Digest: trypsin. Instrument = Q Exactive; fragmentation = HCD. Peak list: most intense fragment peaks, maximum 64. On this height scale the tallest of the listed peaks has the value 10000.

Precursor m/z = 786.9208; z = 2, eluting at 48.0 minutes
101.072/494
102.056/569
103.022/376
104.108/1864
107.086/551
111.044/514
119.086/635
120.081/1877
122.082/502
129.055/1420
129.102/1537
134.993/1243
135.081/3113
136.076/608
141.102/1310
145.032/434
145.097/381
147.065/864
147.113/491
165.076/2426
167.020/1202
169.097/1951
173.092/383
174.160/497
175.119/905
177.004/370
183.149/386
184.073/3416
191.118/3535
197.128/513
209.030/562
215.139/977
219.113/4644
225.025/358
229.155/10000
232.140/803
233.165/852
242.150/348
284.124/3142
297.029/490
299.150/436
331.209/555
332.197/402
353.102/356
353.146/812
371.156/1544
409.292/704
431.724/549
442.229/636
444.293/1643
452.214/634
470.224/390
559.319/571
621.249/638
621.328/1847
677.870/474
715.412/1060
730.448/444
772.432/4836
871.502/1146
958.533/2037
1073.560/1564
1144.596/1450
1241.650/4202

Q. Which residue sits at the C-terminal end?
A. Arginine (R).

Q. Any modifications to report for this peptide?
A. No modification to report.

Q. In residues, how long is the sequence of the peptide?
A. The peptide has 16 residues.

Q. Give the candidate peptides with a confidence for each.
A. AFLPADSVGGVDIVGR (firm)

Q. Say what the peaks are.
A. [(175.119, "y1"), (232.140, "y2"), (331.209, "y3"), (444.293, "y4"), (559.319, "y5"), (715.412, "y7"), (772.432, "y8"), (871.502, "y9"), (958.533, "y10"), (1073.560, "y11"), (1144.596, "y12"), (1241.650, "y13"), (621.328, "y13++"), (677.870, "y14++"), (219.113, "b2"), (332.197, "b3"), (191.118, "a2"), (284.124, "int(PAD)"), (371.156, "int(PADS)"), (470.224, "int(PADSV)"), (120.081, "imm F")]